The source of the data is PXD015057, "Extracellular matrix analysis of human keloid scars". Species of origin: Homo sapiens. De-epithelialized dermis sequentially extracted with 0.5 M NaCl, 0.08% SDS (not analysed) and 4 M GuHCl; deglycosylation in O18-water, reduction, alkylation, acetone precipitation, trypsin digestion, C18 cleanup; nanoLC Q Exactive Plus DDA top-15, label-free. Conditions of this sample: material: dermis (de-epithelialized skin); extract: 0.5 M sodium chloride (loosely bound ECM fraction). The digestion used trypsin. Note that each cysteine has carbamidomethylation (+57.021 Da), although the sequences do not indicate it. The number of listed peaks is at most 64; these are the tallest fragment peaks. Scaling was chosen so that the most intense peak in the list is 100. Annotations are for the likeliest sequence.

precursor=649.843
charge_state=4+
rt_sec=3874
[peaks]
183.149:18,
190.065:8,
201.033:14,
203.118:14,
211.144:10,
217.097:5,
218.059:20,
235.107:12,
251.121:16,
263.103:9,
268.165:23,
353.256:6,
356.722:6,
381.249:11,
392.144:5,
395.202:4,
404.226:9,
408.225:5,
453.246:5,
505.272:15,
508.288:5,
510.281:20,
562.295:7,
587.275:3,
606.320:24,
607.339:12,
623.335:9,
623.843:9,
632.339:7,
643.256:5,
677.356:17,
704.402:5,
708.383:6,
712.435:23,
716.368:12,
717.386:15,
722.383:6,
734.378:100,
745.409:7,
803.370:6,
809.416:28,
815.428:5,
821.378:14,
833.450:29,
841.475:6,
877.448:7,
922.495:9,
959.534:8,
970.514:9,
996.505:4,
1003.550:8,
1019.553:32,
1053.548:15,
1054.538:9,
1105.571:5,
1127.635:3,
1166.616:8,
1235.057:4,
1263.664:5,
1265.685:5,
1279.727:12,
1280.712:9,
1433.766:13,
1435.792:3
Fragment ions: 404.226 [y3], 505.272 [y4], 606.320 [y5], 677.356 [y6], 734.378 [y7], 833.450 [y8], 1003.550 [y10], 218.059 [b2], 716.368 [y7-H2O], 815.428 [y8-H2O], 408.225 [y8-H2O++], 190.065 [a2], 268.165 [internal-PAV], 381.249 [internal-PAVL], 562.295 [internal-PIDHV]
Ranked matches:
1) GCPAVLPIDHVYGTLGIVGATTTQR 90%
Calculated monoisotopic mass: 2595.3479 Da | Intensity explained: 38% | Taxon: Homo sapiens | Measured neutral mass: 2595.343 Da